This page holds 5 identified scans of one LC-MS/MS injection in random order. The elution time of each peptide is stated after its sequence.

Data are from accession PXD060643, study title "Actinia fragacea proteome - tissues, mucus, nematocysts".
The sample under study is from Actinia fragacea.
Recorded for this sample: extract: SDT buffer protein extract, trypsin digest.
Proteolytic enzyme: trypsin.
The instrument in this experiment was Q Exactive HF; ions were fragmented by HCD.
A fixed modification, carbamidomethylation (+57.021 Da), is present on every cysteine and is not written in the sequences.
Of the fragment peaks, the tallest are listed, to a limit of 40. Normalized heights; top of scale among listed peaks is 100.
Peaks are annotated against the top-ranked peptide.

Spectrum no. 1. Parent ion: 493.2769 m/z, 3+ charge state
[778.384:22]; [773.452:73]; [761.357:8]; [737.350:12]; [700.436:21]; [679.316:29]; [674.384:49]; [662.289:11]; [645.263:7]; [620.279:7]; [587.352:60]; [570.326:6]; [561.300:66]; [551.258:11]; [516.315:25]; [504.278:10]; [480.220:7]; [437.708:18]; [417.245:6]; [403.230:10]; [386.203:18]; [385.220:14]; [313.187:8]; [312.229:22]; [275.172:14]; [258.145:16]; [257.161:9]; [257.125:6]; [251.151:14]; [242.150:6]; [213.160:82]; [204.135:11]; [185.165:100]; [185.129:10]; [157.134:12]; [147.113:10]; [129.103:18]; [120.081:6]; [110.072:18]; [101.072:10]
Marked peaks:
101.07 Q immonium
110.07 H immonium
129.10 y1-H2O
147.11 y1
257.16 y2-H2O
258.15 y2-NH3
275.17 y2
313.19 ALQ internal
385.22 y3-H2O
386.20 y3-NH3
403.23 y3
480.22 b4
516.32 y4
551.26 b5
570.33 y5-NH3
587.35 y5
662.29 b6-NH3
679.32 b6
700.44 y6
761.36 b7-NH3
778.38 b7
Peptide call: NDLHAQVLALQQK
ID confidence: 99%
Other possibilities: n/a
tR = 33.3 min

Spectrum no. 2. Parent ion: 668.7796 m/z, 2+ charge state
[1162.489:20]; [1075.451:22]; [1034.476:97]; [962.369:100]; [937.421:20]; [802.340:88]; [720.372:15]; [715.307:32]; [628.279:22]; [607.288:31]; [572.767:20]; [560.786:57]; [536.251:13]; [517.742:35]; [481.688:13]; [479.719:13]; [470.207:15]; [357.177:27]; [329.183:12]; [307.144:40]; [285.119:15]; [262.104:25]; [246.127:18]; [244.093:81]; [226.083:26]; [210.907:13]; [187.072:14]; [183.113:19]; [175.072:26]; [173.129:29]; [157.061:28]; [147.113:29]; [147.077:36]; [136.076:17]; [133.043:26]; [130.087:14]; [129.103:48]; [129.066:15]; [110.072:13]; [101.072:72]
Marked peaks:
129.10 y1-H2O
130.09 y1-NH3
133.04 C(cam) immonium
136.08 Y immonium
147.08 a2
147.11 y1
157.06 b2-H2O
175.07 b2
244.09 b3-H2O
262.10 b3
307.14 y2
357.18 b4-H2O
470.21 y3
481.69 y8 2+
628.28 y5
715.31 y6
802.34 y7
962.37 y8
1075.45 y9
1162.49 y10
Peptide call: SSSLCSSGTYCK
ID confidence: 99%
Other possibilities: n/a
Probably co-isolated: SSQPGCIAACGTK, 2+, precursor 668.80. Ions: y5 536.25, y6 607.29, y7 720.37, y9 937.42, y10 1034.48
tR = 15.3 min

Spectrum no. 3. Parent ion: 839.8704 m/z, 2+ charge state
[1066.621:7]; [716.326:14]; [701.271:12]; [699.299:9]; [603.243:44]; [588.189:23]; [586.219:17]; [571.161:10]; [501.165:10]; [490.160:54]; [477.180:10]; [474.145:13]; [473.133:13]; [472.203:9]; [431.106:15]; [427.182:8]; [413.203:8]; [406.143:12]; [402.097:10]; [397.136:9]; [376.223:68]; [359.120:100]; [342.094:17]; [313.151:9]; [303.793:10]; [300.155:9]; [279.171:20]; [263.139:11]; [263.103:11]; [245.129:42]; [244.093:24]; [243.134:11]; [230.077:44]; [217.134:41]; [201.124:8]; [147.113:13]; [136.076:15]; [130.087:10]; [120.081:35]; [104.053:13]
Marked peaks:
104.05 M immonium
120.08 F immonium
217.13 PF-CO internal
230.08 b2
244.09 NE internal
245.13 PF internal
279.17 y2
342.09 b3-NH3
359.12 b3
376.22 y3
472.20 INED internal
473.13 b4-NH3
474.15 NEDD internal
490.16 b4
586.22 b5-NH3
603.24 b5
699.30 b6-NH3
716.33 b6
Peptide call: DNEMLINEDDNPFL
ID confidence: 98%
Other possibilities: n/a
tR = 77.0 min

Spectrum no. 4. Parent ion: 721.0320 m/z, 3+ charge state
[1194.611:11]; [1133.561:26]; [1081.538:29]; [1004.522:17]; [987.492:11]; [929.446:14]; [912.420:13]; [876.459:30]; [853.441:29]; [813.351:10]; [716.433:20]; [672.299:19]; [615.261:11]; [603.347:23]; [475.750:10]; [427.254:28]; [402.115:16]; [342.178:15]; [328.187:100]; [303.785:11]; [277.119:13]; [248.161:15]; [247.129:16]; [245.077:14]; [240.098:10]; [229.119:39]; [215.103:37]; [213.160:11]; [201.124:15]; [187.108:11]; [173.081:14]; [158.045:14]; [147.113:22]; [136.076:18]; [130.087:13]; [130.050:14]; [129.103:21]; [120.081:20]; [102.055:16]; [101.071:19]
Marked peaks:
101.07 Q immonium
102.06 E immonium
129.10 y1-H2O
130.09 y1-NH3
147.11 y1
248.16 y2
328.19 VVE internal
342.18 b3
603.35 y5
716.43 y6
813.35 b7-NH3
876.46 y7
912.42 b8-NH3
929.45 b8
987.49 y8-NH3
1004.52 y8
1133.56 y9
Peptide call: VNQWTSNVVEQCLNQLTK
ID confidence: 99%
Other possibilities: n/a
tR = 70.5 min

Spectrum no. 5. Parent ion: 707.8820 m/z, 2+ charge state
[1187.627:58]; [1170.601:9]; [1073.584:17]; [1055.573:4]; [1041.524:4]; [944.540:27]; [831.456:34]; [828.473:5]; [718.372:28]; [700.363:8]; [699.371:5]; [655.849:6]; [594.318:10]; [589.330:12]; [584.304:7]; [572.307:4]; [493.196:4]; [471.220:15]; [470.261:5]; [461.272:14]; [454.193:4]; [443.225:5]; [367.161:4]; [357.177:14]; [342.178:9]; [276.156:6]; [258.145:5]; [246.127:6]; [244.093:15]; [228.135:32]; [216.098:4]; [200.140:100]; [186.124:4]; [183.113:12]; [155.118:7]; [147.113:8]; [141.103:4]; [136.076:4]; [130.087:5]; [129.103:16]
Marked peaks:
129.10 y1-H2O
130.09 y1-NH3
147.11 y1
186.12 GK internal
200.14 a2
216.10 NE-CO internal
228.14 b2
244.09 NE internal
258.15 y2-H2O
276.16 y2
342.18 b3
357.18 INE internal
443.23 a4
454.19 b4-NH3
461.27 y4
470.26 INEL internal
471.22 b4
572.31 y5-NH3
584.30 b5
589.33 y5
594.32 y10 2+
699.37 parent-NH3 2+
700.36 y6-H2O
718.37 y6
831.46 y7
944.54 y8
1055.57 y9-H2O
1073.58 y9
1170.60 y10-NH3
1187.63 y10
Peptide call: NINELIEQGKEK
ID confidence: 99%
Other possibilities: n/a
tR = 27.5 min